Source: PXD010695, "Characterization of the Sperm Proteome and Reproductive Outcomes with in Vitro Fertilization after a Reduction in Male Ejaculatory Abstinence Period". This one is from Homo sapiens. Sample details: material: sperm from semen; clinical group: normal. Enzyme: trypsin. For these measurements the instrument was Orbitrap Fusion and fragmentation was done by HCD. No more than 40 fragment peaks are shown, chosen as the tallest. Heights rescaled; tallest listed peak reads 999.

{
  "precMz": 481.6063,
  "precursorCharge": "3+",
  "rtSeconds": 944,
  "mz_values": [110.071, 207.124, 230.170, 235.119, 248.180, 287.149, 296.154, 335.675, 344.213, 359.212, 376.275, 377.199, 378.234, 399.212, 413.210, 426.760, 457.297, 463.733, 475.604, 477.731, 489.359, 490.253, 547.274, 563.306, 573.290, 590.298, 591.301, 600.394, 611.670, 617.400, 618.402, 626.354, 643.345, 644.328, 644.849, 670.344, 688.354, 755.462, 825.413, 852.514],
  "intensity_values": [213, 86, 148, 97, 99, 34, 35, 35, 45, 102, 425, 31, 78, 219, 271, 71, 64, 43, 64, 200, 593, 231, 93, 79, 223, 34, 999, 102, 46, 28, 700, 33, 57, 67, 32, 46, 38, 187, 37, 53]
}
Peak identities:
376.275 → y1 +K[TMT6plex]
489.359 → y2 +I
618.402 → y3 +E
755.462 → y4 +H
378.234 → y4(2+)
852.514 → y5 +P
426.760 → y5(2+)
359.212 → b1 +[TMT6plex]-E
490.253 → b2 +M
591.301 → b3 +T
688.354 → b4 +P
825.413 → b5 +H
413.210 → b5(2+)
477.731 → b6(2+) +E
600.394 → y3-18
573.290 → b3-18
670.344 → b4-18
563.306 → a3
475.604 → precursor-18(3+)
207.124 → PH-28 internal
235.119 → PH internal
110.071 → immonium H
230.170 → tag ion
Putative peptide: [TMT6plex]-EMTPHEIK[TMT6plex] (99%)
Modifications: a TMT 6/10/11-plex tag on the N-terminus and a TMT 6/10/11-plex tag on K8
Molecular formula: C58[13C]8H109N13[15N]2O18S
Precursor mass error: -2.4 ppm
Matched intensity: 84%
Backbone bonds with an ion: 7 of 7
From protein: Phosphorylase b kinase regulatory subunit alpha, liver isoform (PHKA2, P46019)